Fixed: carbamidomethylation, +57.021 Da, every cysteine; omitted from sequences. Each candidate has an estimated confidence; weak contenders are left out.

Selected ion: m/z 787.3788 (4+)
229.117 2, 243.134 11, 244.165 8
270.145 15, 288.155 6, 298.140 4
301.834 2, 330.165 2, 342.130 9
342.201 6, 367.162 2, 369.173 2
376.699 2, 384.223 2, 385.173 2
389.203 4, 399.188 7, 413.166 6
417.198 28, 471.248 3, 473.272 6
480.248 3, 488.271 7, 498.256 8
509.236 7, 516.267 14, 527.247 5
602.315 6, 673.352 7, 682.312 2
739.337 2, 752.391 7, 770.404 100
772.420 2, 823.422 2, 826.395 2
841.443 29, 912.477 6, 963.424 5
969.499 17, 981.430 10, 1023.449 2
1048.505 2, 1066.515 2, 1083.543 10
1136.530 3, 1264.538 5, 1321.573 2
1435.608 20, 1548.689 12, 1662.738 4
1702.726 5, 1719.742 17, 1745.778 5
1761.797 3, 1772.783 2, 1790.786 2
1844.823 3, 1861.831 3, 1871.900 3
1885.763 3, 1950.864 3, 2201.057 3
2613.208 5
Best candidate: SSLEVPDEAGSSLSHPADGNLNGAAPAEAGTPK, probability 90%
Chemical formula: C131H208N38O52
Monoisotopic mass: 3145.4800 Da
Explained intensity: 72%
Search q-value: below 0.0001
Organism: Sordaria macrospora
Observed mass: 3145.486 Da
Ions assigned:
| m/z | ion |
|---|---|
| 770.40 | y8 |
| 841.44 | y9 |
| 417.20 | b4 |
| 969.50 | y11 |
| 270.15 | b3-H2O |
| 516.27 | b5 |
| 243.13 | int(LE) |
| 1083.54 | y12 |
| 342.13 | int(PDE) |
| 244.17 | y2 |
| 498.26 | b5-H2O |
| 399.19 | b4-H2O |
| 752.39 | y8-H2O |
| 673.35 | y7 |
| 488.27 | a5 |
| 602.32 | y6 |
| 342.20 | int(LEV) |
| 912.48 | y10 |
| 288.16 | b3 |
| 473.27 | y5 |
| 413.17 | int(PDEA) |
| 527.25 | int(PAEAGT) |
| 2613.21 | y28-H2O |
| 298.14 | int(PAE) |
| 389.20 | a4 |
| 1761.80 | b18-H2O |
| 2201.06 | y24-H2O |
| 1950.86 | b20 |
| 330.17 | int(SLE) |
| 384.22 | y4-H2O |
| 1066.52 | y12-NH3 |
| 376.70 | y8-H2O++ |
| 229.12 | int(EV) |

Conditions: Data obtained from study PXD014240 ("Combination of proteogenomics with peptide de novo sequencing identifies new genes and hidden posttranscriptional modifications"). Biological source: Sordaria macrospora. Conditions of this sample: strain: R19027 (wild type); genotype: wild type; genome: PRJNA391581; material: mycelium; time: 7 days; medium: BMM liquid medium; method: trypsin digestion, pH 8. The proteins had been digested by trypsin.